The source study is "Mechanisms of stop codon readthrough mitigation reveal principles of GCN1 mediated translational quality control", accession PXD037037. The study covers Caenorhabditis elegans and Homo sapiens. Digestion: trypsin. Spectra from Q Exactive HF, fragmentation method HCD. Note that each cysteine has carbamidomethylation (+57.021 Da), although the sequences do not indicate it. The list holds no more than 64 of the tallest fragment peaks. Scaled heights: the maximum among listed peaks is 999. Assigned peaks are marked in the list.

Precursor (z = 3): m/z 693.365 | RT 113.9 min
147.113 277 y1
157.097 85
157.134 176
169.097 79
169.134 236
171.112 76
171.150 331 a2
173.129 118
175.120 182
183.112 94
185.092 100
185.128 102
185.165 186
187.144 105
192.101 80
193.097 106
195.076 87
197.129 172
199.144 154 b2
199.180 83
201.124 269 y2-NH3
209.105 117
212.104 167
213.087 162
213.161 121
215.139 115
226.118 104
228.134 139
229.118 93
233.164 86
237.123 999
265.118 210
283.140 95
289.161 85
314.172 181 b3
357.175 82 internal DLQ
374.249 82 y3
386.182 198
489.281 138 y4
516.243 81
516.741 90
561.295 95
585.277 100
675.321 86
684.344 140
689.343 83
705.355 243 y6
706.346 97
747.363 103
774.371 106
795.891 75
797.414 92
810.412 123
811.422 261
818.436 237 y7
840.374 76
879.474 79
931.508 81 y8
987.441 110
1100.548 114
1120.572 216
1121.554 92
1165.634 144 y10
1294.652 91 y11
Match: VVDLQTQESFLITDDRAK
Assignment confidence: 99%
Lower-ranked matches: none
Calculated monoisotopic mass: 2077.0691 Da | Cleavages seen: 10 of 17 | Residues whose order the peaks leave open: L4-Q7, S9-F10, T13-D14, R16-A17